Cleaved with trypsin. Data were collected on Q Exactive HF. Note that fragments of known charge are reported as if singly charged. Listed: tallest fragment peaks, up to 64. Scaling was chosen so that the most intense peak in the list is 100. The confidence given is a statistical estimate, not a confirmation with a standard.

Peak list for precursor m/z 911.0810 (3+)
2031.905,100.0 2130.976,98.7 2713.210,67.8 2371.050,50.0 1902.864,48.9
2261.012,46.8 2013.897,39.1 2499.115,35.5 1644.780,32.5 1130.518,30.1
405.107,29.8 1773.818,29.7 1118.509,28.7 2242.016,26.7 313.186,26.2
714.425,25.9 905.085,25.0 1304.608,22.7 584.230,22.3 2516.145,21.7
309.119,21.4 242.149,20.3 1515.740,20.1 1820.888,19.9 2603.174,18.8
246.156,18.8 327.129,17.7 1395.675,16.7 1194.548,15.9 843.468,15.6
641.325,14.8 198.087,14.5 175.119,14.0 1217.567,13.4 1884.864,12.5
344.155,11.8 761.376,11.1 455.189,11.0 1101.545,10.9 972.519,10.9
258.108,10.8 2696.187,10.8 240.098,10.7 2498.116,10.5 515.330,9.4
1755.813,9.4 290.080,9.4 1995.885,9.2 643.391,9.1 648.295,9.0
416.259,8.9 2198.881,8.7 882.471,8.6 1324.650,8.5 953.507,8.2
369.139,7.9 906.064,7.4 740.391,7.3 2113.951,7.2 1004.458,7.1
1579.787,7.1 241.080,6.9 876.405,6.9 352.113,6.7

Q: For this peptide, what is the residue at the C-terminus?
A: Arginine (R).

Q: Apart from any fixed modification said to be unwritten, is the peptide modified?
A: No, none to report.

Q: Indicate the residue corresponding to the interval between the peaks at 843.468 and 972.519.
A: A gap of 129.051 fits glutamate (E), residue mass 129.043.

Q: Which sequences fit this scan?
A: QSQQEVEEEEREEEEEAQVIQR
Confidence in the match: 99%
Could also be: none

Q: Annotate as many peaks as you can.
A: 2031.905: y16; 2130.976: y17; 2371.050: y19-NH3; 1902.864: y15; 2013.897: y16-H2O; 2499.115: y20-NH3; 1644.780: y13; 1130.518: y18^2; 1773.818: y14; 2242.016: y18-H2O; 714.425: y6; 905.085: prec-H2O^3; 584.230: b5-NH3; 2516.145: y20; 242.149: IQ internal; 1515.740: y12; 2603.174: y21; 327.129: b3-NH3; 1194.548: y19^2; 843.468: y7; 198.087: b2-H2O; 175.119: y1; 1884.864: y15-H2O; 344.155: b3; 455.189: b4-NH3; 1101.545: y9; 972.519: y8; 258.108: QE internal; 240.098: QE-H2O internal; 2498.116: y20-H2O; 515.330: y4; 1755.813: y14-H2O; 643.391: y5; 416.259: y3; 2198.881: b18-H2O; 2113.951: y17-NH3

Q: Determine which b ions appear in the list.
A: b3.

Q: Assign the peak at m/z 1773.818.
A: The peak at m/z 1773.818 is y14: the last 14 residues (EEREEEEEAQVIQR), charge 1+.

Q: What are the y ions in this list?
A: y1, y3, y4, y5, y6, y7, y8, y9, y12, y13, y14, y15, y16, y17, y18, y19, y20 and y21.